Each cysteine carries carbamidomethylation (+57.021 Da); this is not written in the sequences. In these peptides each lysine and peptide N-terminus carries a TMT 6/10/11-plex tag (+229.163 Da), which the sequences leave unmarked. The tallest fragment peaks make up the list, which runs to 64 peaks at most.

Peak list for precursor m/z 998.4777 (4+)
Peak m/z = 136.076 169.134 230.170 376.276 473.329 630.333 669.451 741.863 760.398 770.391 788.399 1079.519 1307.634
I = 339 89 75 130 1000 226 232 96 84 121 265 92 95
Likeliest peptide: DLGDGTYQVEYTPYEEGTHSVEVAYDSSPVPK - toss-up
Neutral mass: 3989.882 Da
Assignments:
136.076  immonium Y
230.170  intact tag
376.276  y1
473.329  y2
630.333  b4
669.451  y4
770.391  b6-H2O
788.399  b6
1079.519  b8
1307.634  b10

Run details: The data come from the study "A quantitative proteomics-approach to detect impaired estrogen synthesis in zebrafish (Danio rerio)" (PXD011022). The sample was obtained from Danio rerio. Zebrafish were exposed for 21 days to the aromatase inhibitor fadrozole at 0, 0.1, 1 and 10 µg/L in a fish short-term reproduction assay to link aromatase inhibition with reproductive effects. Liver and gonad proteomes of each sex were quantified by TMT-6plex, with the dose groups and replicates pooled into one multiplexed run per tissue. Sample conditions: material: testis; time: 21 days exposure. Protease: trypsin. Measurements were performed with Q Exactive as the instrument.